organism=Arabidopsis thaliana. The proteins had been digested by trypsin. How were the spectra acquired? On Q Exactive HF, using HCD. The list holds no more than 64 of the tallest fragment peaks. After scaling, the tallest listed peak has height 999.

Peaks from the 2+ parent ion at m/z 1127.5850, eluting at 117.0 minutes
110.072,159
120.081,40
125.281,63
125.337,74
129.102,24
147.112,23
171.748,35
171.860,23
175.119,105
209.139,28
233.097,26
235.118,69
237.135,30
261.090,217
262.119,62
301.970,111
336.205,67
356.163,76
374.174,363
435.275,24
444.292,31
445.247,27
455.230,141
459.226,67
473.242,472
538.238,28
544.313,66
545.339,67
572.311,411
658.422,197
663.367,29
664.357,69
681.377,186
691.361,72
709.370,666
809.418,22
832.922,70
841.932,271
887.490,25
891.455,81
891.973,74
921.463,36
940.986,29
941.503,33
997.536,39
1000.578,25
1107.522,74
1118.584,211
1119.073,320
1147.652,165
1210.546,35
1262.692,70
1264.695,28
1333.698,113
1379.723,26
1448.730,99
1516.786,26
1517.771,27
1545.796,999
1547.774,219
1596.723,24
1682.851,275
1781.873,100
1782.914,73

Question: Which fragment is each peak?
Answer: y1 +R (175.119) | y4 +GVL (444.292) | y5 +T (545.339) | y6 +I (658.422) | y8 +ND (887.490) | y9 +L (1000.578) | y10 +F (1147.652) | y11 +D (1262.692) | y12 +A (1333.698) | y13 +D (1448.730) | y14 +P (1545.796) | y15 +H (1682.851) | y15++ (841.932) | y16++ +V (891.455) | y17++ +V (940.986) | y18++ +I (997.536) | b2 +EM (261.090) | b3 +I (374.174) | b4 +V (473.242) | b5 +V (572.311) | b6 +H (709.370) | b8 +PD (921.463) | b10 +AD (1107.522) | b14 (1596.723) | y15-H2O++ (832.922) | b3-H2O (356.163) | b4-H2O (455.230) | b6-H2O (691.361) | a2 (233.097) | a4 (445.247) | a5 (544.313) | a6 (681.377) | precursor-H2O++ (1118.584) | precursor-NH3++ (1119.073) | VH-CO internal (209.139) | HP internal (235.118) | VH internal (237.135) | VVH internal (336.205) | immonium H (110.072) | immonium F (120.081)

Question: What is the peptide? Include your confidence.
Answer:
  EMIVVHPDADFLNDITGVLR 0.99